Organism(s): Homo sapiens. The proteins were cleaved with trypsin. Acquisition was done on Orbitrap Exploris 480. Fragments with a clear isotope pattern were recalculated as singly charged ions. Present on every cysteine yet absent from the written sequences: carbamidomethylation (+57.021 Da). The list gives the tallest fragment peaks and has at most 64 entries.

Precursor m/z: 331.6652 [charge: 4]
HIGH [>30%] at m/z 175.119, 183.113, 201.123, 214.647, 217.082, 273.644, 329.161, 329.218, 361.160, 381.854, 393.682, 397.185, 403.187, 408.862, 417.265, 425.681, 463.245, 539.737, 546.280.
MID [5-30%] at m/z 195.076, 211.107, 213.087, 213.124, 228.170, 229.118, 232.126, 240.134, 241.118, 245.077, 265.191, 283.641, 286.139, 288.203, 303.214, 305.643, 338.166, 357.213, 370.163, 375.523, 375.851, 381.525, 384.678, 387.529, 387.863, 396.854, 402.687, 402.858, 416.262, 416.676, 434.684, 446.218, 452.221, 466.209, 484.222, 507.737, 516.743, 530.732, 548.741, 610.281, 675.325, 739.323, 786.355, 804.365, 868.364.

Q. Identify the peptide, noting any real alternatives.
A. VKEVEEM[Oxidation]CKR [very high]

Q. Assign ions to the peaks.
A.
  175.119 y1
  303.214 y2
  463.245 y3
  232.126 y3(2+)
  610.281 y4
  305.643 y4(2+)
  739.323 y5
  370.163 y5(2+)
  868.364 y6
  434.684 y6(2+)
  484.222 y7(2+)
  548.741 y8(2+)
  408.862 y9(3+)
  228.170 b2
  357.213 b3
  446.218 y3-17
  546.280 y4-64
  273.644 y4-64(2+)
  675.325 y5-64
  338.166 y5-64(2+)
  361.160 y5-18(2+)
  804.365 y6-64
  402.687 y6-64(2+)
  425.681 y6-18(2+)
  452.221 y7-64(2+)
  516.743 y8-64(2+)
  539.737 y8-18(2+)
  329.218 a3

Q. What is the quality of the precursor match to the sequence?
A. The calculated m/z comes out at 331.6653, for an error of -0.4 ppm.

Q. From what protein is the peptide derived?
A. Serine-protein kinase ATM (ATM, Q13315), residues 2152 to 2161.

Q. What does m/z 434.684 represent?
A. m/z 434.684 = y6(2+); the last 6 residues (EEMCKR), charge 2+.

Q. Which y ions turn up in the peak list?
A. y1, y2, y3, y4, y5, y6, y7, y8 and y9.